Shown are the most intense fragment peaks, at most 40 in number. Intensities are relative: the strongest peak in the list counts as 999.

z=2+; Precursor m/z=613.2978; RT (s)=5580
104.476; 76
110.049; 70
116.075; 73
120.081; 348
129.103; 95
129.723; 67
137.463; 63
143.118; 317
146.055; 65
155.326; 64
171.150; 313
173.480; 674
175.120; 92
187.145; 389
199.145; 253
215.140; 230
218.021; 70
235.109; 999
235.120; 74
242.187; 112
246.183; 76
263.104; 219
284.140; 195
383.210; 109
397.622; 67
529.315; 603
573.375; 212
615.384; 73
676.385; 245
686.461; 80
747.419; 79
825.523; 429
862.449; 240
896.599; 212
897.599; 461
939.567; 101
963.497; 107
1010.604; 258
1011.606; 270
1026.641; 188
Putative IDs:
1. DFTDAFPWVK | 99%
Modified residues: none
Elemental formula: C60H80N12O16
Monoisotopic mass: 1224.5815 Da
Precursor mass error: -0.4 ppm
Intensity explained: 36%
Species: Nitratidesulfovibrio vulgaris
Observed mass: 1224.581 Da
Fragment annotation: {"235.109": "a2", "529.315": "y4", "120.081": "imm F", "676.385": "y5", "862.449": "y7", "263.104": "b2", "383.210": "int. PWV", "963.497": "y8", "129.103": "y1-H2O", "747.419": "y6", "246.183": "y2"}

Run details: Species sampled: Nitratidesulfovibrio vulgaris str. Hildenborough. Cell pellets freeze-thaw lysed, deoxycholate, DTT/IAA, in-solution trypsin digestion, BSA spike, C18 ziptip desalting; nanoLC C18 120-min gradient, Orbitrap Fusion positive mode, CID MS2 in ion trap, label-free. Sample conditions: strain: Hildenborough DSM 644; material: whole cell pellet; treatment: no sulfamethoxazole; dose: 0 µM; medium: hydrogen, acetate, sulfate; time: day 31, late stationary phase; extract: tryptic digest of crude extract. The peptides come from proteins digested with trypsin. Acquisition details: instrument Orbitrap Fusion, fragmentation HCD.